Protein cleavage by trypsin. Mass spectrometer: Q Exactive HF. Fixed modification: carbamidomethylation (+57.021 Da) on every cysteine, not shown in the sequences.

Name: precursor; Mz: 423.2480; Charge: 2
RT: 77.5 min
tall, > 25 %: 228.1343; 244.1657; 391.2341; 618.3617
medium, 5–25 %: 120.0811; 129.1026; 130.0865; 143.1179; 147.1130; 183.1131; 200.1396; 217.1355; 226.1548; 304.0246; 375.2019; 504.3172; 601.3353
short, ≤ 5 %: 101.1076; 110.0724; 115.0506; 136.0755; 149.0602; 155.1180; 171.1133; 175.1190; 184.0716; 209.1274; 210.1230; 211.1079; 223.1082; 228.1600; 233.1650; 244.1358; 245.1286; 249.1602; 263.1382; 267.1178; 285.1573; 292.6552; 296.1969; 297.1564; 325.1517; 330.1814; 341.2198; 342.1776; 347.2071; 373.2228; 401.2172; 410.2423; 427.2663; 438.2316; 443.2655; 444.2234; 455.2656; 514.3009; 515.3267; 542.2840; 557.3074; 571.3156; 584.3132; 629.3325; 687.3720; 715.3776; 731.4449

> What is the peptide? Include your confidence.
1. GGLNIFPK: 99%

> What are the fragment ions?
{"147.11": "y1", "244.17": "y2", "391.23": "y3", "504.32": "y4", "618.36": "y5", "731.44": "y6", "115.05": "b2", "228.13": "b3", "342.18": "b4", "455.27": "b5", "129.10": "y1-H2O", "130.09": "y1-NH3", "226.15": "y2-H2O", "373.22": "y3-H2O", "601.34": "y5-NH3", "210.12": "b3-H2O", "325.15": "b4-NH3", "438.23": "b5-NH3", "200.14": "a3", "427.27": "a5", "143.12": "int(GL-CO)", "171.11": "int(GL)", "217.14": "int(FP-CO)", "245.13": "int(FP)", "285.16": "int(GLN)", "341.22": "int(LNI)", "375.20": "int(NIF)", "101.11": "imm(K)", "120.08": "imm(F)"}